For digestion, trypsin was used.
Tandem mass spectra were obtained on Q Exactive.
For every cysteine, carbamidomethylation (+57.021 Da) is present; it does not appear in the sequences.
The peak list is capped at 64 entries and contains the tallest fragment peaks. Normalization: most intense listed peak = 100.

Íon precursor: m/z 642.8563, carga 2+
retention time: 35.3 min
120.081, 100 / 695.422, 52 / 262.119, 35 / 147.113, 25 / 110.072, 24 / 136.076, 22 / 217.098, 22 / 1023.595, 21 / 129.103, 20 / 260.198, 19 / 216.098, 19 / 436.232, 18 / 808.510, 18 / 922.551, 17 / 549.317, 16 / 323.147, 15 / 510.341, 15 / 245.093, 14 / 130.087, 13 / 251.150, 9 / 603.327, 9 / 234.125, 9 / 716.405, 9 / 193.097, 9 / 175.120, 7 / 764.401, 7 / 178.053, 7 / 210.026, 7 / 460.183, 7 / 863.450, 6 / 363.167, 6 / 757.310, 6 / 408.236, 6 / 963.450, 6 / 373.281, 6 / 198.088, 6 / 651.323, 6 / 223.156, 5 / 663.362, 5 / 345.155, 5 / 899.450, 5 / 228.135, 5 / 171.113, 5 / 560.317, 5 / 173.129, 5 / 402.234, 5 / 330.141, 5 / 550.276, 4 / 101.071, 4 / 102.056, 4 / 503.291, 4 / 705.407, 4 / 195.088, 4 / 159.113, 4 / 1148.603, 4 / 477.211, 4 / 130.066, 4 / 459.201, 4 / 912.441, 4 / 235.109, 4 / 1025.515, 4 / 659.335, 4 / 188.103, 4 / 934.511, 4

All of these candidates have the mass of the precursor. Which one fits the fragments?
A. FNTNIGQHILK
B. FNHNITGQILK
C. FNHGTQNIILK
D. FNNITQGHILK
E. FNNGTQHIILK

Select A (FNTNIGQHILK). Matched fragment ions of the b and y series: 13 for A, 7 for B, 7 for C, 9 for D and 7 for E.

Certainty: confident, 99%
Matched peaks:
147.113  y1 +K
260.198  y2 +L
373.281  y3 +I
510.341  y4 +H
695.422  y6 +GQ
808.510  y7 +I
922.551  y8 +N
1023.595  y9 +T
262.119  b2 +FN
363.167  b3 +T
477.211  b4 +N
912.441  b8
1025.515  b9 +I
129.103  y1-18
130.087  y1-17
560.317  y10-18^2
245.093  b2-17
345.155  b3-18
459.201  b4-18
460.183  b4-17
234.125  a2
171.113  int(IG)
188.103  int(NT-28)
198.088  int(NT-18)
216.098  int(NT)
223.156  int(HI-28)
228.135  int(NI)
251.150  int(HI)
323.147  int(GQH)
330.141  int(NTN)
436.232  int(IGQH)
101.071  imm Q
110.072  imm H
120.081  imm F